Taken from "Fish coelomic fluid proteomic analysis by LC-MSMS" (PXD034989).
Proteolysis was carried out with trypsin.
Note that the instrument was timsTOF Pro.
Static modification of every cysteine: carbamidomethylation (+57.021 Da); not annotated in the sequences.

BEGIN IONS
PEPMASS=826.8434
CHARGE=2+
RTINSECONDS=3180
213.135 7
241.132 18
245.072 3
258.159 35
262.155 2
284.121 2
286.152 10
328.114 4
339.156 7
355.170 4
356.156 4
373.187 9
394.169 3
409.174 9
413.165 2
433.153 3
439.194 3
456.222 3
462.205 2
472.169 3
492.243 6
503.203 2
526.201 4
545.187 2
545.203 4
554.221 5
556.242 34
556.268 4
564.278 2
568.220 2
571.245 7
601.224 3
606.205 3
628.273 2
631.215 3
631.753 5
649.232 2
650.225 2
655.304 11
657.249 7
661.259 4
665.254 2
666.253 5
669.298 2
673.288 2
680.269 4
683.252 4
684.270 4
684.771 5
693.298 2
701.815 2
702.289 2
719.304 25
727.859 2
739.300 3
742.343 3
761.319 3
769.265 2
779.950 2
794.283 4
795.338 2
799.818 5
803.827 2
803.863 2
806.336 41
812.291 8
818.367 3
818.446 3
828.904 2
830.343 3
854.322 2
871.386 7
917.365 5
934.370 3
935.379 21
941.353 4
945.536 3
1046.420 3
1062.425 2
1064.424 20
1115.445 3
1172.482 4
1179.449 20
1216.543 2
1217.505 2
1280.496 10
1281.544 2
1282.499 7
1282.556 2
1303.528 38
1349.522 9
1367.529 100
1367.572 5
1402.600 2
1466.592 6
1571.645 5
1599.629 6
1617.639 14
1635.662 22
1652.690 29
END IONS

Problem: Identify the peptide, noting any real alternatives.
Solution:
1. WVSTDEESYFM(+15.99)DK [99%]

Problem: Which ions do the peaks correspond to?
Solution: a2 = 258.159 | b2 = 286.152 | b3 = 373.187 | y3 = 409.174 | int STDE = 433.153 | b4-H2O = 456.222 | y4-CH4SO = 492.243 | int SYFM(+15.99) = 545.203 | y4 = 556.242 | b5-H2O = 571.245 | y5-CH4SO = 655.304 | y11++ = 684.270 | y11++ 13C = 684.771 | y5 = 719.304 | y6-CH4SO = 742.343 | y6 = 806.336 | y7-CH4SO = 871.386 | y7-H2O = 917.365 | b8 = 934.370 | y7 = 935.379 | y8-H2O = 1046.420 | y8 = 1064.424 | y9-CH4SO = 1115.445 | y9 = 1179.449 | y10 = 1280.496 | y11-CH4SO = 1303.528 | y11-H2O = 1349.522 | y11 = 1367.529 | y12-CH4SO = 1402.600 | y12 = 1466.592

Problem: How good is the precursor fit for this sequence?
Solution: Using the theoretical m/z of 826.8429, one obtains an error of +0.6 ppm.

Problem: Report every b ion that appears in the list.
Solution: b2, b3 and b8.

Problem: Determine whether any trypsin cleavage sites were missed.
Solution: Zero.

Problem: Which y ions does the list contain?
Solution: y3, y4, y5, y6, y7, y8, y9, y10, y11 and y12.